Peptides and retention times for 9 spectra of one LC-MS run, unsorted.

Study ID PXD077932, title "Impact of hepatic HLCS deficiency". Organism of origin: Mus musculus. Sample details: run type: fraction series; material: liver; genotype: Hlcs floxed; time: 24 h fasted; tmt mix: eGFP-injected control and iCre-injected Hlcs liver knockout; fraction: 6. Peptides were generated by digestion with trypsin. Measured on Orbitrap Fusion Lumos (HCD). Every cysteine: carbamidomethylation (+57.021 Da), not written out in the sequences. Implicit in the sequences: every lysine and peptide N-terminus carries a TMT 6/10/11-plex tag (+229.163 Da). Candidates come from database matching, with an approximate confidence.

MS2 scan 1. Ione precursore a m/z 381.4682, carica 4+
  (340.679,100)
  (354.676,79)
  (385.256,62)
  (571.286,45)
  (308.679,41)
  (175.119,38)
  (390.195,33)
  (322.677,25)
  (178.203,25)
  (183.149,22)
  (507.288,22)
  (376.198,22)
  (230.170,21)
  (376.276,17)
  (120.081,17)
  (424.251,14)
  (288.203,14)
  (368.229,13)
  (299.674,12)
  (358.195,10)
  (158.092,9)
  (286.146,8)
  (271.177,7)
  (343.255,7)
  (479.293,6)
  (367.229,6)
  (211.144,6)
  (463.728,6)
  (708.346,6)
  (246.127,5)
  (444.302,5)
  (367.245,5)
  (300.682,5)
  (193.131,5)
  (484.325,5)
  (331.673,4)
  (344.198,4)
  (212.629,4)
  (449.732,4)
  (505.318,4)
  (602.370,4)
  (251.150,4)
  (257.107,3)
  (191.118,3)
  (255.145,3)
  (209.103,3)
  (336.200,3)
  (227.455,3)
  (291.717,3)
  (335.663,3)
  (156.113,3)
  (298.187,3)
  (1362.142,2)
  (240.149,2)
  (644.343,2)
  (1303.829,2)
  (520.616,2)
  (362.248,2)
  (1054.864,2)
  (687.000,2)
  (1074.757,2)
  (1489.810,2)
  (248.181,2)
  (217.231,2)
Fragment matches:
F immonium	120.081
y(1)-NH3	158.092
y(1)	175.119
int(PI-CO)	183.149
y(3)++	193.131
int(HA)	209.103
int(PI)	211.144
b(2)++	212.629
intact tag	230.170
y(2)-NH3	271.177
b(3)++	286.146
y(2)	288.203
b(4)++	354.676
b(1)	367.229
y(3)-H2O	367.245
y(3)-NH3	368.229
y(3)	385.256
b(5)++	390.195
b(2)	424.251
b(6)++	463.728
y(4)	484.325
b(3)-CH4SO	507.288
b(3)	571.286
b(4)-CH4SO	644.343
b(4)	708.346
Rank 1: HGM[Oxidation]HAFIVPIR
Probability: 99%
RT: 41.1 min

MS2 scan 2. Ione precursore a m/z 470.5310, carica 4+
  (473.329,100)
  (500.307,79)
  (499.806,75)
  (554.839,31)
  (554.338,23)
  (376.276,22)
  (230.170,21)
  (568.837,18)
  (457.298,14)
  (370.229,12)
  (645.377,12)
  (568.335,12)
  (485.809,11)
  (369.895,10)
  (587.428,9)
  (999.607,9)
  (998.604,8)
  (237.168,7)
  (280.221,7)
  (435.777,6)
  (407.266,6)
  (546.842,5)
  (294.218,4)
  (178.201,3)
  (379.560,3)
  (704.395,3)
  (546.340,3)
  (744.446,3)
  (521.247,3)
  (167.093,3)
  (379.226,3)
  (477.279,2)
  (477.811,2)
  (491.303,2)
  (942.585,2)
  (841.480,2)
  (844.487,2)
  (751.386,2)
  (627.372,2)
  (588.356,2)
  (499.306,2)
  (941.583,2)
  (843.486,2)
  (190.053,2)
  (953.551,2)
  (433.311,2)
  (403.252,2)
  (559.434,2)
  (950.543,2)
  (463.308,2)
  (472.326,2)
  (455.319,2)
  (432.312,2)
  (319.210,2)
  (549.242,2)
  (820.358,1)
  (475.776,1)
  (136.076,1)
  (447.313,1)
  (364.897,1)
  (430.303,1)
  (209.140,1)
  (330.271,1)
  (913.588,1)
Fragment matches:
intact tag	230.170
y(2)++	237.168
b(1)++	294.218
y(1)	376.276
b(7)+++	379.226
b(7)+++ iso1	379.560
b(3)++	407.266
b(4)++	435.777
y(2)-H2O	455.319
y(2)	473.329
b(6)++	499.806
b(6)++ iso1	500.307
int(PEGAGH)	549.242
a(1)	559.434
b(7)++	568.335
b(1)	587.428
y(3)	588.356
y(4)-H2O	627.372
y(4)	645.377
y(5)	744.446
a(5)	913.588
b(5)	941.583
b(5) iso1	942.585
b(6)	998.604
b(6) iso1	999.607
Rank 1: KPEGAGHVGDPK
Probability: 99%
RT: 28.3 min

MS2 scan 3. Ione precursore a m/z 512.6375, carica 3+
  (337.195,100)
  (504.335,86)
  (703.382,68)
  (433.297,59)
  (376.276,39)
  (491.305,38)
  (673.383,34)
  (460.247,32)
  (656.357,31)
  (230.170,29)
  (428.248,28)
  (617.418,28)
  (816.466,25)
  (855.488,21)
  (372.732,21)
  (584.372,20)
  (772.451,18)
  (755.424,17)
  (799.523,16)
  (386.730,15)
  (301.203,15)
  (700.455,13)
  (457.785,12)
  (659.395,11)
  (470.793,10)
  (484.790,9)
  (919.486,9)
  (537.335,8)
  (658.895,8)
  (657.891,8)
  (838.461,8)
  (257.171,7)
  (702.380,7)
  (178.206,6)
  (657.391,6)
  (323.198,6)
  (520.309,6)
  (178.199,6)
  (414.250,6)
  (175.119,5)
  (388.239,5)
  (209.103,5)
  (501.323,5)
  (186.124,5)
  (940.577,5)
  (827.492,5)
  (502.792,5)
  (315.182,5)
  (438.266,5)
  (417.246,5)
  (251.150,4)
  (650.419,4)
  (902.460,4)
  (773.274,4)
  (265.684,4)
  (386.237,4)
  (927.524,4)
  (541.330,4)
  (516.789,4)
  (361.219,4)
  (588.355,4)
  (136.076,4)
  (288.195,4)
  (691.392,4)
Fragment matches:
intact tag	230.170
b(4)++	337.195
y(1)	376.276
b(5)++	386.730
y(2)	433.297
b(6)++	460.247
precursor-CH4SO+++	491.305
y(3)	504.335
b(7)++	516.789
b(3)-NH3	541.330
y(4)	617.418
b(4)-NH3	656.357
b(4)	673.383
y(5)-CH4SO	700.455
b(5)-NH3	755.424
b(5)	772.451
y(6)-CH4SO	799.523
b(6)-CH4SO	855.488
b(6)-NH3	902.460
b(6)	919.486
Rank 1: RATDVM[Oxidation]IAGK
Probability: 99%
RT: 35.0 min

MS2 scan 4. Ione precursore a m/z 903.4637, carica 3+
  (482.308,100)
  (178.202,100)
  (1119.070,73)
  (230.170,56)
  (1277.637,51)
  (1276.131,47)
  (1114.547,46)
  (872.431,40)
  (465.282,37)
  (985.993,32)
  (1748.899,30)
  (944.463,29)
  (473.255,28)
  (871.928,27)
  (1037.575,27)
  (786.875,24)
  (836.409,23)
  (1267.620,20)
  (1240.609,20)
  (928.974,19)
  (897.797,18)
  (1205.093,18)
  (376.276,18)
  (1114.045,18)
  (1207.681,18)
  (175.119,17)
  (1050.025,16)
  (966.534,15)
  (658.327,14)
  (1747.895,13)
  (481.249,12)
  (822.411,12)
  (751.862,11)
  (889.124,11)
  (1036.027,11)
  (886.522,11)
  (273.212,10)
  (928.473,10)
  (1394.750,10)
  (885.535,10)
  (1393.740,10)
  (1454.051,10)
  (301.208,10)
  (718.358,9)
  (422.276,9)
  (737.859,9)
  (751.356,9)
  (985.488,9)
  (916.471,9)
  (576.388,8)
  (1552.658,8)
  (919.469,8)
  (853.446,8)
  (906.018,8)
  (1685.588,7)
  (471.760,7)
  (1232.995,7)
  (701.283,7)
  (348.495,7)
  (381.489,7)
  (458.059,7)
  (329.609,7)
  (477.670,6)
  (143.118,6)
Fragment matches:
y(1)	175.119
intact tag	230.170
a(1)	273.212
b(1)	301.208
y(4)-NH3	465.282
b(3)	473.255
b(8)++	481.249
y(4)	482.308
b(11)++	658.327
b(6)	718.358
b(13)++	751.356
b(13)++ iso1	751.862
b(14)++	786.875
b(15)++	836.409
y(7)	853.446
b(16)++	871.928
b(16)++ iso1	872.431
precursor-NH3+++	897.797
b(17)-H2O++	919.469
b(17)++	928.473
b(17)++ iso1	928.974
b(8)-NH3	944.463
y(8)	966.534
b(18)++	985.488
y(9)	1037.575
b(20)++	1114.045
b(20)++ iso1	1114.547
y(11)	1207.681
y(13)	1393.740
y(13) iso1	1394.750
y(16)	1747.895
Rank 1: AGDTGSSRPQEGEAVALNQEPPIR
Probability: 99%
RT: 43.5 min

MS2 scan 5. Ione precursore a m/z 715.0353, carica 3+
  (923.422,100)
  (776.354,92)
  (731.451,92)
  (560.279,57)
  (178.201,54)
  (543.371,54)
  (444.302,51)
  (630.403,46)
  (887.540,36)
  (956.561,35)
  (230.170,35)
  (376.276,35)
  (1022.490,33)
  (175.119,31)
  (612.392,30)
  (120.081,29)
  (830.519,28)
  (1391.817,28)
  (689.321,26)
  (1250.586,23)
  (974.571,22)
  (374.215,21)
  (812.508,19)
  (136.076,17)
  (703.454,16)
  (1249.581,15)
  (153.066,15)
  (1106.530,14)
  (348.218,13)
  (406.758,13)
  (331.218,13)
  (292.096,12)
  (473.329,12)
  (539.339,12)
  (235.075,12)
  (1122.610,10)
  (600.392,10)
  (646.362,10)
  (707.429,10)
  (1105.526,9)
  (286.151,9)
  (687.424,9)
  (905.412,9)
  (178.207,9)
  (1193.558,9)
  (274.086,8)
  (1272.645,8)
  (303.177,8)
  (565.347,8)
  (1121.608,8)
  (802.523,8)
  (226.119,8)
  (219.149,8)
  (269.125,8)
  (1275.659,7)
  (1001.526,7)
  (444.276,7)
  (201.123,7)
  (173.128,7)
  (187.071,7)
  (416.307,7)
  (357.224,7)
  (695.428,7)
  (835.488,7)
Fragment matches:
F immonium	120.081
int(TV-CO)	173.128
y(1)	175.119
int(EG)	187.071
int(TV)	201.123
intact tag	230.170
int(SM[Oxidation])	235.075
int(GSM[Oxidation]-H2O)	274.086
y(2)-NH3	286.151
int(GSM[Oxidation])	292.096
y(2)	303.177
b(1)	331.218
y(3)	374.215
a(2)	416.307
b(2)	444.302
b(3)	543.371
y(5)	560.279
b(4)-H2O	612.392
b(4)	630.403
y(6)	689.321
a(5)	703.454
b(5)	731.451
y(7)	776.354
a(6)	802.523
b(6)-H2O	812.508
b(6)	830.519
b(7)	887.540
y(8)-H2O	905.412
y(8)	923.422
b(8)-H2O	956.561
b(8)	974.571
y(9)	1022.490
y(10)-CH4SO	1105.526
b(9)	1121.608
b(9) iso1	1122.610
y(12)-CH4SO	1249.581
y(12)-CH4SO iso1	1250.586
Rank 1: TLVSTVGSM[Oxidation]VFSEGEAQR
Probability: 99%
RT: 62.6 min

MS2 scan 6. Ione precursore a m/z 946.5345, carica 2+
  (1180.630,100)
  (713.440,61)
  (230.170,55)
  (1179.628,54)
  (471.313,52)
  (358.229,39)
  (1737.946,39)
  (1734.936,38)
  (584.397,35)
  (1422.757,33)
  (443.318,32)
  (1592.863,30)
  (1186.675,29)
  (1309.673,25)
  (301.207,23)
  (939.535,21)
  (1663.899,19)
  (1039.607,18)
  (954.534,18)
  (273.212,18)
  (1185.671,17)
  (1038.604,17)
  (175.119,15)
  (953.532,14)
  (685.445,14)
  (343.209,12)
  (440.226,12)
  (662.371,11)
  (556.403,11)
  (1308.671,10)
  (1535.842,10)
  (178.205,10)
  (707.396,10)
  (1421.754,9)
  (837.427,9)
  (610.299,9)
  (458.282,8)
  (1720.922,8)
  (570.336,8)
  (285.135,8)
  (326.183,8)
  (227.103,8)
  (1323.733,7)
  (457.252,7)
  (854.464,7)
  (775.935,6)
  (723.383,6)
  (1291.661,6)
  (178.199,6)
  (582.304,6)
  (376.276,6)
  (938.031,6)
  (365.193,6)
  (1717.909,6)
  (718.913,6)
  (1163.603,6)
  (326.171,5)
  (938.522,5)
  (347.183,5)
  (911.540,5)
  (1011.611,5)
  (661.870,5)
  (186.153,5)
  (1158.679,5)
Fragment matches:
y(1)	175.119
int(EP)	227.103
intact tag	230.170
a(1)	273.212
int(FH)	285.135
b(1)	301.207
int(PEV)	326.171
y(3)-NH3	326.183
y(3)	343.209
b(2)	358.229
int(HLN)	365.193
y(4)-NH3	440.226
a(3)	443.318
y(4)	457.252
b(3)	471.313
a(4)	556.403
y(5)	570.336
b(4)	584.397
int(PEVFH)	610.299
b(10)++	661.870
a(5)	685.445
y(6)	707.396
b(5)	713.440
int(PEVFHL)	723.383
y(7)	854.464
a(7)	911.540
b(7)	939.535
y(8)	953.532
b(8)	1038.604
b(8) iso1	1039.607
y(10)	1179.628
b(9)	1185.671
y(11)	1308.671
y(12)	1421.754
Rank 1: AGLLEPEVFHLNPAR
Probability: 99%
RT: 63.1 min

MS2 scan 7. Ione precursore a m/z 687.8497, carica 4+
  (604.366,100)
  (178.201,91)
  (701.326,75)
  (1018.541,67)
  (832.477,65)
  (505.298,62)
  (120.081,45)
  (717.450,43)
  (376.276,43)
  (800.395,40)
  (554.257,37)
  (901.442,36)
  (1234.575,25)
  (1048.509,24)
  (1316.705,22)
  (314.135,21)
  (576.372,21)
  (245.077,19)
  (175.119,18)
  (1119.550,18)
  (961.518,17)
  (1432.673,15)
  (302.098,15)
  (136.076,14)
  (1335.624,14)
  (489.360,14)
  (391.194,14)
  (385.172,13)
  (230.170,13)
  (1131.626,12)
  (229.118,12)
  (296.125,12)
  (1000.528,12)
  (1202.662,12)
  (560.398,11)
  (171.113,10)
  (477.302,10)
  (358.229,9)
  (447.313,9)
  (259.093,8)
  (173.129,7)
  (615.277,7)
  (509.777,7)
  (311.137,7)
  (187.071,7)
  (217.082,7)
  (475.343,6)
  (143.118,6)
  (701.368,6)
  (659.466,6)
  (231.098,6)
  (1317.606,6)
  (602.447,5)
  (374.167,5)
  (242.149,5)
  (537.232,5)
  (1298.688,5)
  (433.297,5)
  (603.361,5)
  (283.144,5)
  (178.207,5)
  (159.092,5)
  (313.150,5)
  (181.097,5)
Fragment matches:
F immonium	120.081
Y immonium	136.076
int(GL-CO)	143.118
int(GL)	171.113
y(1)	175.119
int(EG)	187.071
int(TD)	217.082
int(LD)	229.118
intact tag	230.170
int(GLA)	242.149
int(DE)	245.077
int(FY-CO)	283.144
int(PTD-H2O)	296.125
int(DEG)	302.098
int(FY)	311.137
int(NPT)	313.150
int(PTD)	314.135
b(2)	358.229
y(3)-NH3	374.167
int(PTDA)	385.172
y(3)	391.194
a(3)	477.302
b(3)	505.298
y(4)-NH3	537.232
y(4)	554.257
a(4)	576.372
b(4)	604.366
y(5)	701.326
b(5)	717.450
y(6)	800.395
b(6)	832.477
y(7)	901.442
b(7)	961.518
b(8)-H2O	1000.528
b(8)	1018.541
y(8)	1048.509
y(9)	1119.550
b(9)	1131.626
b(10)	1202.662
y(10)	1234.575
b(11)-H2O	1298.688
b(11)	1316.705
y(11)-H2O	1317.606
y(11)	1335.624
y(12)	1432.673
Rank 1: AGFVLDEGLANPTDAFTVFYSER
Probability: 99%
RT: 78.1 min

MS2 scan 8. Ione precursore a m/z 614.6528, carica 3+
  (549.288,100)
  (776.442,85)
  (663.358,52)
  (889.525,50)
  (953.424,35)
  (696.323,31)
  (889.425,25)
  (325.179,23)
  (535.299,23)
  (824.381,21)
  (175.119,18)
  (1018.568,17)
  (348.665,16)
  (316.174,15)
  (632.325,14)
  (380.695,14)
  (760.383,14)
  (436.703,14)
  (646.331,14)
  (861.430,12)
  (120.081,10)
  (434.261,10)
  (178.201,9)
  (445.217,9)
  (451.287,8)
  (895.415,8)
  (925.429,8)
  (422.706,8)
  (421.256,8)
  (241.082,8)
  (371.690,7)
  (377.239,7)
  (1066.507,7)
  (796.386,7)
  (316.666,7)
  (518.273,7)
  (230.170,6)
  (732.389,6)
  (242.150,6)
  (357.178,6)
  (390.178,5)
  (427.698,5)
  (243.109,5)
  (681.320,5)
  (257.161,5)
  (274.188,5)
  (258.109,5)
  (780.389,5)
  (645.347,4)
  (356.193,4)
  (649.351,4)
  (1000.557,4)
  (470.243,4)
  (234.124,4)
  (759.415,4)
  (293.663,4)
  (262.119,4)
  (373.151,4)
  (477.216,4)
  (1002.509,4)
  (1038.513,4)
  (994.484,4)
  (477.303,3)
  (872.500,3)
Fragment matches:
F immonium	120.081
y(1)	175.119
intact tag	230.170
int(NF-CO)	234.124
int(IQ)	242.150
int(QN)	243.109
y(2)-NH3	257.161
int(QE)	258.109
int(NF)	262.119
y(2)	274.188
int(IQN)	356.193
b(1)	377.239
int(QNF)	390.178
y(3)	421.256
b(2)	434.261
y(4)-NH3	518.273
y(4)	535.299
b(3)	549.288
b(4)-CH4SO	632.325
y(5)-NH3	646.331
y(5)	663.358
b(4)	696.323
y(6)-NH3	759.415
b(5)-CH4SO	760.383
y(6)	776.442
a(5)	796.386
b(5)	824.381
y(7)-NH3	872.500
b(6)-CH4SO	889.425
y(7)	889.525
a(6)	925.429
b(6)	953.424
y(8)-H2O	1000.557
b(7)-CH4SO	1002.509
y(8)	1018.568
a(7)	1038.513
b(7)	1066.507
Rank 1: FGDM[Oxidation]QEIIQNFVR
Probability: 99%
RT: 67.0 min

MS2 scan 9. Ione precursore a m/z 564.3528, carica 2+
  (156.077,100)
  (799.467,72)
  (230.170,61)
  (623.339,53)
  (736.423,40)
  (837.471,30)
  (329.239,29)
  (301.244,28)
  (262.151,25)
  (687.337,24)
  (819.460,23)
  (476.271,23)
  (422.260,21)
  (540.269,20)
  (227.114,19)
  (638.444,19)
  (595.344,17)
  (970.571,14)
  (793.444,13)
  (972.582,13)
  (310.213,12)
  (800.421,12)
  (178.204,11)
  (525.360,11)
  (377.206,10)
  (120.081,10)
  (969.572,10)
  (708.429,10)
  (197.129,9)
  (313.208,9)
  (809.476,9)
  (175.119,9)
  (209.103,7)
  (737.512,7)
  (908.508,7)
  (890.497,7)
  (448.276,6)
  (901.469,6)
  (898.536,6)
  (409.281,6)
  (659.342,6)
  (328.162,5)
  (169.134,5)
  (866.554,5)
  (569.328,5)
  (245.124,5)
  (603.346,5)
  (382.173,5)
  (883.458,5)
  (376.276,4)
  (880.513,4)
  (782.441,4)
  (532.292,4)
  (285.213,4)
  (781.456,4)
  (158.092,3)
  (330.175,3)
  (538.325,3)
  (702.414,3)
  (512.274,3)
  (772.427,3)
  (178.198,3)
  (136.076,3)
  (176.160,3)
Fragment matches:
y(1)-NH3	158.092
y(1)	175.119
intact tag	230.170
y(2)-NH3	245.124
y(2)	262.151
a(1)	301.244
int(PVL)	310.213
b(1)	329.239
int(PVLV)	409.281
b(3)	525.360
int(PVLVE)	538.325
y(5)	603.346
b(4)	638.444
y(6)	702.414
b(5)	737.512
y(7)-H2O	781.456
y(7)-NH3	782.441
y(7)	799.467
b(6)	866.554
Rank 1: VPVLVESR
Probability: 99%
RT: 52.1 min